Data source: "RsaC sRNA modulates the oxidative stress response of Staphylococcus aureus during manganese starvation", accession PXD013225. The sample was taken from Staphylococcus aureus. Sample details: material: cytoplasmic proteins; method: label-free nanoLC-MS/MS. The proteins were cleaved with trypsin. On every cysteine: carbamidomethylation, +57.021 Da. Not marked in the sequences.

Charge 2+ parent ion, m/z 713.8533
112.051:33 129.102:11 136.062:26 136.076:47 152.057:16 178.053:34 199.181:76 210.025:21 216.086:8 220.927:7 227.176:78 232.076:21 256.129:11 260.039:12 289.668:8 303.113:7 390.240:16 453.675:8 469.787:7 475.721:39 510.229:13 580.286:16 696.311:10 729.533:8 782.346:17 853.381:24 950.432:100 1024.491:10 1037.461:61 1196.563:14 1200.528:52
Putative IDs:
1. ILYSPASDQNYR (99%)
Mods: none
Chemical formula: C63H95N17O21
Precursor error: +2.2 ppm
Share of listed intensity explained: 68%
Backbone bonds with an ion: 6 of 11
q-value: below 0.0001
Measured neutral mass: 1425.692 Da
Explained peaks:
136.076,immonium Y
199.181,a2
227.176,b2
256.129,SPA internal
390.240,b3
475.721,y8++
510.229,y9-H2O++
580.286,y4
782.346,y6
853.381,y7
950.432,y8
1037.461,y9
1200.528,y10